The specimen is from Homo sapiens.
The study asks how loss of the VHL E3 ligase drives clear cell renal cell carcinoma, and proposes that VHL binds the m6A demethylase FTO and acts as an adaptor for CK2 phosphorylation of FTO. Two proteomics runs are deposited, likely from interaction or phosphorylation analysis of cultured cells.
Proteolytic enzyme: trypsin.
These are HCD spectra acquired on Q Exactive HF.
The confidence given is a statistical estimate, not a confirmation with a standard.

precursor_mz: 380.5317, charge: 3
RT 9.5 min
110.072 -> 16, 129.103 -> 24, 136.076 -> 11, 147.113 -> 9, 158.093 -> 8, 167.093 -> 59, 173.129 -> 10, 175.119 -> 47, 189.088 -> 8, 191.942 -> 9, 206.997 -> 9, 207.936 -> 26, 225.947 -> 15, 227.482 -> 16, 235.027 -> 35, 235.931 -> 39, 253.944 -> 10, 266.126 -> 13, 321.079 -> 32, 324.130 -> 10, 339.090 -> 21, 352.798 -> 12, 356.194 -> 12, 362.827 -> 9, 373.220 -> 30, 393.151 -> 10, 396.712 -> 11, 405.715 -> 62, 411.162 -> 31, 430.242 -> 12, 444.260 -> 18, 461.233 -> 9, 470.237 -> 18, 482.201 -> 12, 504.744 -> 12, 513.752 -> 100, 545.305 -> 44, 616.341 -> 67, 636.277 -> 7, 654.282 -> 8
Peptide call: LSEH[Carbamidomethyl]ATAPTR [0.90]
Modifications: carbamidomethylation on H4; Formula: C47H78N16O17; Calculated mass: 1138.5731 Da; Matched intensity: 59%; Bond coverage: 8 of 9; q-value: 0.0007; From protein: Deoxyuridine 5'-triphosphate nucleotidohydrolase, mitochondrial (DUT, P33316); Protein positions: 119-128
Labelled peaks: 513.752: y9++ | 616.341: y6 | 405.715: y7++ | 175.119: y1 | 545.305: y5 | 411.162: int SEH[Carbamidomethyl] | 373.220: y3 | 444.260: y4 | 470.237: y8++ | 110.072: immonium H | 266.126: int H[Carbamidomethyl]A | 504.744: y9-H2O++ | 356.194: y3-NH3 | 482.201: int SEH[Carbamidomethyl]A | 396.712: y7-H2O++ | 393.151: int SEH[Carbamidomethyl]-H2O | 173.129: a2 | 324.130: int EH[Carbamidomethyl] | 461.233: y8-H2O++ | 158.093: y1-NH3